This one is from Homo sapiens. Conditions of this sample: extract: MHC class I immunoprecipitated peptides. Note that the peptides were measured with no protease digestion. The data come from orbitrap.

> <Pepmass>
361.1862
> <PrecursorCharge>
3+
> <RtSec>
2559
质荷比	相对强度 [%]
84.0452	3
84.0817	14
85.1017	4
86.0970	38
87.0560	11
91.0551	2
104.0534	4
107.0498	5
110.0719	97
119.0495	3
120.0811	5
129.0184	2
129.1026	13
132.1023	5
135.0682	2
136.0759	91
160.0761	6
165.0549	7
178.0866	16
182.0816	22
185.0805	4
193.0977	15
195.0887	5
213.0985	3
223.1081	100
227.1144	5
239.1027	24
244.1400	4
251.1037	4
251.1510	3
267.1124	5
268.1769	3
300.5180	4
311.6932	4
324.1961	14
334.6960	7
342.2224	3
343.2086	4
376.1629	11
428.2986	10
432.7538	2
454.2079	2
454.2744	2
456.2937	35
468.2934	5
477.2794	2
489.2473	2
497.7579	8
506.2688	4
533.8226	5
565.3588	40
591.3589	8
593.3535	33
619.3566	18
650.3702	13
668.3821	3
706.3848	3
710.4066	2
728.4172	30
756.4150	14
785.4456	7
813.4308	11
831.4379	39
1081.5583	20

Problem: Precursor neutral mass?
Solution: In daltons, 1080.537, from (m/z − 1.00728) × 3.

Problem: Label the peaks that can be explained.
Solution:
182.0816: y(1)
239.1027: y(2)
376.1629: y(3)
489.2473: y(4)
831.4379: y(7)
497.7579: y(8)^2
251.1037: b(2)
706.3848: b(6)
813.4308: y(7)-18
223.1081: a(2)
195.0887: int(HG)
244.1400: int(SR)
251.1510: int(LH)
343.2086: int(SRV)
456.2937: int(SRVL)
86.0970: L/I immonium
110.0719: H immonium
136.0759: Y immonium

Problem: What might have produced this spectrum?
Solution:
1. SYSRVLHGY: 99%

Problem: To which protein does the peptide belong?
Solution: DDB1- and CUL4-associated factor 12 (DCAF12, Q5T6F0), residues 62 to 70.